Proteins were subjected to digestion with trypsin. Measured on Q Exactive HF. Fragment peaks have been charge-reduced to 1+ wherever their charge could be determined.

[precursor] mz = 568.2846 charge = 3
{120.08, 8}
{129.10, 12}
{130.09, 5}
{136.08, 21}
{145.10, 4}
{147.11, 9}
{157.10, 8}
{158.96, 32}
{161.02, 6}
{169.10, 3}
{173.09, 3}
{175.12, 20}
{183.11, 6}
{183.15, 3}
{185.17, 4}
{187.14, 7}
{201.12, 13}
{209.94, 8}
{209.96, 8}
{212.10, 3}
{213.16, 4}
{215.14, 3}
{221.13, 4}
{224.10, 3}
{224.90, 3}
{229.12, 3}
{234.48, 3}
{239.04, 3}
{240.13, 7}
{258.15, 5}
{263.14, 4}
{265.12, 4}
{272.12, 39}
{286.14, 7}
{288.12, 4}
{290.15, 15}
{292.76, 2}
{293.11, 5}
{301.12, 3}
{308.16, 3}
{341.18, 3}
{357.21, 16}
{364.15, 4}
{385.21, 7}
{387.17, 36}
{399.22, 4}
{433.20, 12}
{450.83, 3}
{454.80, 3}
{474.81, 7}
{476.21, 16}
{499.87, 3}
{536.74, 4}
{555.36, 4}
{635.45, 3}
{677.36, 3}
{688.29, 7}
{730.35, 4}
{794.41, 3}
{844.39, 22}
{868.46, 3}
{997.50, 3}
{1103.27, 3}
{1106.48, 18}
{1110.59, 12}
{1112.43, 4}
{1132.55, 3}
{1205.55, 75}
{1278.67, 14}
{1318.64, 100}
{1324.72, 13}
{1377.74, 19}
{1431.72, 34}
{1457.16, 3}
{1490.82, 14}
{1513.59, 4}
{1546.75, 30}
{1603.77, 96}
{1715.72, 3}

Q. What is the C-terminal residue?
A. That is arginine (R).

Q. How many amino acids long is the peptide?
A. Its length is 15 residues.

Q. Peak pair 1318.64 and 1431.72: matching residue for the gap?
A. Gap of 113.08 observed, consistent with residue mass 113.08 for leucine or isoleucine (L/I).

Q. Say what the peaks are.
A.
y1 175.12
y2 290.15
y4 476.21
y6 688.29
y7 844.39
y9 1106.48
y10 1205.55
y11 1318.64
y12 1431.72
y13 1546.75
y14 1603.77
b2 157.10
b3 272.12
b4 385.21
a2 129.10
a4 357.21
int(IV-CO) 185.17
int(DI-CO) 201.12
int(IV) 213.16
int(DI) 229.12
int(GDI) 286.14
int(GDII) 399.22
immonium F 120.08

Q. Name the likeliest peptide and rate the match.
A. VGDIIVFDRPDGEDR - 99%

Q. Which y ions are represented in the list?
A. y1, y2, y4, y6, y7, y9, y10, y11, y12, y13 and y14.

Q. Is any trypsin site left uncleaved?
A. No.

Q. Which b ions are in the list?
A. b2, b3 and b4.

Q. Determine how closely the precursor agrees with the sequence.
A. Calculated m/z: 568.2847; error: -0.1 ppm.